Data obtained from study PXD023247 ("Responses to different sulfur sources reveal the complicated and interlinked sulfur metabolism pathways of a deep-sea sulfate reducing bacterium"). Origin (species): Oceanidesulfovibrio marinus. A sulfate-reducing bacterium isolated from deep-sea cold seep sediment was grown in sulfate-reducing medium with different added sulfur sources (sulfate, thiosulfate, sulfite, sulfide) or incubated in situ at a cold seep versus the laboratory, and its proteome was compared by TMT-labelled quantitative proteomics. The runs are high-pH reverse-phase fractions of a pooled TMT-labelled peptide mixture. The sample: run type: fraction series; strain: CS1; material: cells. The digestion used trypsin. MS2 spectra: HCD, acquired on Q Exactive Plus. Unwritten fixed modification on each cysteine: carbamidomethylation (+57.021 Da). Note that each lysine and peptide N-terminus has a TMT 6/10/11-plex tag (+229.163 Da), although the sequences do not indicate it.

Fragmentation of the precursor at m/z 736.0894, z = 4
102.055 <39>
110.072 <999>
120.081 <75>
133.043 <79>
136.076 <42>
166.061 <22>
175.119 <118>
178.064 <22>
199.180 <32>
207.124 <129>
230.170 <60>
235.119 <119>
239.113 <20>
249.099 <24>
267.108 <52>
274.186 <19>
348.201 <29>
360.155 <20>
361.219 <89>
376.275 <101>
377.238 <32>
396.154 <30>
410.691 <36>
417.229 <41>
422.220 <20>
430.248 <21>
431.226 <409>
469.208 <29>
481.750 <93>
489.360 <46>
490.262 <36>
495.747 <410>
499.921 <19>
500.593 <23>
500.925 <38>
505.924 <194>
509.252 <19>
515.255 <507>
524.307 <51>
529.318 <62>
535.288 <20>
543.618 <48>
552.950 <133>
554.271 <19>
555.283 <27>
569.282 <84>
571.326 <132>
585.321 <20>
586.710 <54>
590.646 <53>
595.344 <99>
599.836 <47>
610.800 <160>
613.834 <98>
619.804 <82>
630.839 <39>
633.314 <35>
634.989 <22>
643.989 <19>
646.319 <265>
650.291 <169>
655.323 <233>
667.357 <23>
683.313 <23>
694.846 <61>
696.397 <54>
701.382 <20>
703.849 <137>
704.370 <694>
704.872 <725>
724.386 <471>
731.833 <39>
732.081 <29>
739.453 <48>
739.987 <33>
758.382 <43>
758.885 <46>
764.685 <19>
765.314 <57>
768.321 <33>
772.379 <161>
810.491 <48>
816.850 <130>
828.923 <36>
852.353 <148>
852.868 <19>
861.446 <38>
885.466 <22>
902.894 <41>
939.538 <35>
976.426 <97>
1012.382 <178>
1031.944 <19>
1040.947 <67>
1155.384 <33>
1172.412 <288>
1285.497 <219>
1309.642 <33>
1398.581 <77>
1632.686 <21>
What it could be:
- FFAEHEFTAPHLLCCSDCESVR, 99%
Precursor mass error: +3.0 ppm
Intensity explained: 70%
Backbone bonds with an ion: 21 of 21
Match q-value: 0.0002
Neutral mass: 2940.328 Da
Order not shown by the fragments: none
Matched peaks:
y1: 175.119
y2: 274.186
y3: 361.219
y4: 490.262
y5: 650.291
y6: 765.314
y7: 852.353
y8: 1012.382
y9: 1172.412
y9^2+: 586.710
y10: 1285.497
y11: 1398.581
y12^2+: 768.321
y13: 1632.686
y13^2+: 816.850
y15^2+: 902.894
y16^2+: 976.426
y17^2+: 1040.947
y18^3+: 739.987
b1: 377.238
b2: 524.307
b3: 595.344
b4: 724.386
b5: 861.446
b5^2+: 431.226
b6^2+: 495.747
b7^2+: 569.282
b8^2+: 619.804
b9: 1309.642
b9^2+: 655.323
b10^2+: 703.849
b11^2+: 772.379
b11^3+: 515.255
b12^2+: 828.923
b12^3+: 552.950
b13^2+: 885.466
b13^3+: 590.646
b14^3+: 643.989
b17^3+: 764.685
y9-NH3: 1155.384
y17-H2O^2+: 1031.944
b5-H2O^2+: 422.220
b8-H2O^2+: 610.800
b9-H2O^2+: 646.319
b10-H2O^2+: 694.846
precursor-NH3^4+: 731.833
PH-CO internal: 207.124
PH internal: 235.119
EH-CO internal: 239.113
EH-H2O internal: 249.099
EH internal: 267.108
PHL internal: 348.201
EHE internal: 396.154
E immonium: 102.055
H immonium: 110.072
F immonium: 120.081
C(cam) immonium: 133.043
cleaved tag: 230.170
precursor-NH3^4+ iso1: 732.081